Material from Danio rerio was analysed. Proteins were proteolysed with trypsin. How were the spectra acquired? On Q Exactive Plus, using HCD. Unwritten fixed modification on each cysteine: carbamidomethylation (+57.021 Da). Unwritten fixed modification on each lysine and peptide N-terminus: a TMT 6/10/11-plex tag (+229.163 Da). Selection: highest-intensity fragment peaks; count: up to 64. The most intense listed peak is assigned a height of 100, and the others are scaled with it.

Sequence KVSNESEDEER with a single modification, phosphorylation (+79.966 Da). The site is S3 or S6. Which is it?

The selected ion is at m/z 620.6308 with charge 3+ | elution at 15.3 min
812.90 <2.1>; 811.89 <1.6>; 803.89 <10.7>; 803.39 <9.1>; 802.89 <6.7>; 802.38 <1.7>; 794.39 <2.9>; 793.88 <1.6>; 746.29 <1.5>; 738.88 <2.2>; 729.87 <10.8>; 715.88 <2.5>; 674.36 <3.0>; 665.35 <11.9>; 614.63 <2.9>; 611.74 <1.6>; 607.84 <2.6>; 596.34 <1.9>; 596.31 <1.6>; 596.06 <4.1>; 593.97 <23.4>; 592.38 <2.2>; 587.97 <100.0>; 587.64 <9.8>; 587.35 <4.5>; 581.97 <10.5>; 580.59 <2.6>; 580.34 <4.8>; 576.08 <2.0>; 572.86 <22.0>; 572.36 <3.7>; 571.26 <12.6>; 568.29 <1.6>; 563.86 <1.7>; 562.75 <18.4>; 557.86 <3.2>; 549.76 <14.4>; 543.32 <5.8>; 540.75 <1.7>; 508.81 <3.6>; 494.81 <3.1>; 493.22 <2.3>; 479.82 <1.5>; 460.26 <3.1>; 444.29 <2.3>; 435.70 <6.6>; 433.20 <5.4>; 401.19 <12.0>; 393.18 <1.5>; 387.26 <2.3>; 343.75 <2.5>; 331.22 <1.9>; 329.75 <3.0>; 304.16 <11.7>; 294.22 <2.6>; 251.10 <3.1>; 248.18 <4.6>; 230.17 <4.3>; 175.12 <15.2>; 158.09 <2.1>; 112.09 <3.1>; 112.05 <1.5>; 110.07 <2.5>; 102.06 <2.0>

S6, not S3, is consistent with b3^2 at 387.26, b4^2 at 444.29 and b5^2 at 508.81. S6 carries the modification: KVSNES(ph)EDEER.

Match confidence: 99%
Annotation: 102.06 -> imm E, 112.09 -> imm R-NH3, 158.09 -> y1-NH3, 175.12 -> y1, 230.17 -> whole tag, 294.22 -> b1^2, 304.16 -> y2, 343.75 -> b2^2, 387.26 -> b3^2, 433.20 -> y3, 444.29 -> b4^2, 508.81 -> b5^2, 543.32 -> b6-H3PO4^2, 587.97 -> prec-H3PO4^3, 607.84 -> b7-H3PO4^2, 614.63 -> prec-H2O^3, 665.35 -> b8-H3PO4^2, 729.87 -> b9-H3PO4^2, 746.29 -> y6-H3PO4, 794.39 -> b10-H3PO4^2